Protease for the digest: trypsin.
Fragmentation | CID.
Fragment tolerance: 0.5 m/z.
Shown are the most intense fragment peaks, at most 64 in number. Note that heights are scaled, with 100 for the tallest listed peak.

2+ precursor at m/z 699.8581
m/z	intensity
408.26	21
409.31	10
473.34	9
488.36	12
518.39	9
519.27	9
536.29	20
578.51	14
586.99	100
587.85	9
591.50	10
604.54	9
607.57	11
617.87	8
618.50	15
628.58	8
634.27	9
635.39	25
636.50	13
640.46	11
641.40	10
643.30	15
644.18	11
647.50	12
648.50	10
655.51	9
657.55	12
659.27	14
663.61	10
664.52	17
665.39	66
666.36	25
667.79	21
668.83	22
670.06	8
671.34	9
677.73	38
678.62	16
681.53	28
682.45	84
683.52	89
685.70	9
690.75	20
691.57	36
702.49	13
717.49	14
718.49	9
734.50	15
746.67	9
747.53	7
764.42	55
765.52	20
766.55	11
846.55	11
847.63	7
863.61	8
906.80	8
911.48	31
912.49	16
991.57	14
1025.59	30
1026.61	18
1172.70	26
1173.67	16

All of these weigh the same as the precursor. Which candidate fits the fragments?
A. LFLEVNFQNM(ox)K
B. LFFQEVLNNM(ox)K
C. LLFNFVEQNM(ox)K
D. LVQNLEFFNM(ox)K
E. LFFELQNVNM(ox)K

Choice C (LLFNFVEQNM(ox)K).

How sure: 0.99
Peak annotations: 586.99 y9++; 665.39 y5; 764.42 y6; 911.48 y7; 1025.59 y8; 1172.70 y9; 635.39 b5; 666.36 y5 isotope; 408.26 y3; 765.52 y6 isotope; 536.29 y4; 1026.61 y8 isotope; 1173.67 y9 isotope; 912.49 y7 isotope; 734.50 b6; 717.49 b6-NH3; 991.57 b8; 636.50 b5 isotope; 488.36 b4; 863.61 b7